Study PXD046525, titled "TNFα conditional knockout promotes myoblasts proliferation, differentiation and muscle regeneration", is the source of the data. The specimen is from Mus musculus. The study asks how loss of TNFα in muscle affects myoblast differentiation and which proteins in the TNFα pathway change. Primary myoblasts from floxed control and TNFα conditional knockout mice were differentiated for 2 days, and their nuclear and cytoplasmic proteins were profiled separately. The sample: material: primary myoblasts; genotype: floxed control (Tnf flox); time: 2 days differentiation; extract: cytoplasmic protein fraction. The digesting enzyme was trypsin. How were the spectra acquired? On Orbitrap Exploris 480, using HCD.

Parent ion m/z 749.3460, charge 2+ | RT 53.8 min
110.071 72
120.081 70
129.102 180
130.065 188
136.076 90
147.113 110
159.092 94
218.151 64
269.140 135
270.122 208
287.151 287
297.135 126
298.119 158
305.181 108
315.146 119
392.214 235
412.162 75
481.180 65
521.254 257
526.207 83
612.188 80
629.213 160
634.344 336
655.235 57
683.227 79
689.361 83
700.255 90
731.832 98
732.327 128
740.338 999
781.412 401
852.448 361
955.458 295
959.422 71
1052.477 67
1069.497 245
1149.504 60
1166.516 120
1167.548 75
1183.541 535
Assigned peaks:
y1 +K	147.113
y2 +A	218.151
y3 +S	305.181
y4 +S	392.214
y5 +E	521.254
y6 +L	634.344
y7 +F	781.412
y8 +A	852.448
y9 +C	955.458
y10 +N	1069.497
y11 +N	1183.541
b2 +QW	315.146
y1-H2O	129.102
y10-NH3	1052.477
y11-NH3	1166.516
b2-H2O	297.135
b2-NH3	298.119
b3-NH3	412.162
b4-NH3	526.207
b5-NH3	629.213
b6-NH3	700.255
b8-H2O	959.422
a2	287.151
prec-H2O++	740.338
imm F	120.081
imm W	159.092
Top hit: QWNNCAFLESSAK
Certainty: almost certain
PTMs: none | Molecular formula: C65H96N18O21S | Precursor mass error: +3.8 ppm | Intensity explained: 80% | Cleavages seen: 11 of 12 | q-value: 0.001 | Protein match: Ras-related protein Rap-1b (Rap1b, Q99JI6) | Neutral mass: 1496.677 Da